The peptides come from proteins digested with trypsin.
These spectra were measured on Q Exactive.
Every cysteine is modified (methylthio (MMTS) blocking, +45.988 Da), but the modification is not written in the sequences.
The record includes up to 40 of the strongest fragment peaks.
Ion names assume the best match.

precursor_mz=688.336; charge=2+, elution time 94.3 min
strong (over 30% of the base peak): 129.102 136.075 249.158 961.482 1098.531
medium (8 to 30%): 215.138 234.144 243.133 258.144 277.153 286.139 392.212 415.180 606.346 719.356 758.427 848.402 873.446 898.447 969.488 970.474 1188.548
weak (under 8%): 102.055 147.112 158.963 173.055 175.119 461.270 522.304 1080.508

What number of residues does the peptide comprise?
Peptide length = 12 residues.

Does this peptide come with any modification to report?
Yes, report deamidation on N1.

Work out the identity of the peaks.
102.055 is E immonium; 129.102 is y1-H2O; 147.112 is y1; 173.055 is b2; 234.144 is y2; 258.144 is a3; 286.139 is b3; 415.180 is b4; 461.270 is y4; 719.356 is y6; 848.402 is y7; 961.482 is y8

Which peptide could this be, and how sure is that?
N(+0.98)GLEIEEENLSK
How sure: 98%
Next best: n/a

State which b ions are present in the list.
b2, b3 and b4.

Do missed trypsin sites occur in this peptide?
Count: 0.